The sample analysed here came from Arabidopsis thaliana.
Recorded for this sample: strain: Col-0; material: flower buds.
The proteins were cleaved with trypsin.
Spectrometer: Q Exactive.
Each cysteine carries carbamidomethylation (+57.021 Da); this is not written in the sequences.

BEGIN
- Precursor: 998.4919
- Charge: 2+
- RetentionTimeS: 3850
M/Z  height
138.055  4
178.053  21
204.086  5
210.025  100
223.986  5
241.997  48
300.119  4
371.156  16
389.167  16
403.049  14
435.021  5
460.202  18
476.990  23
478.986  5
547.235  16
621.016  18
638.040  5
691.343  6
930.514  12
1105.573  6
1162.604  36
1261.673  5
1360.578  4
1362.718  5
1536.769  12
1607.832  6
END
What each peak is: 1105.573 is y12, 1162.604 is y13, 1261.673 is y14, 1362.718 is y15, 1536.769 is y17, 1607.832 is y18, 389.167 is b4, 460.202 is b5, 547.235 is b6, 300.119 is b3-H2O, 371.156 is b4-H2O
Likeliest peptide: [+42.0106]-SSTAASSTVGGGGSSEISGVKK - 90%
Error: -3.2 ppm; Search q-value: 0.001; Precursor neutral mass: 1994.969 Da; Order not shown by the fragments: S1-A4, G11-K22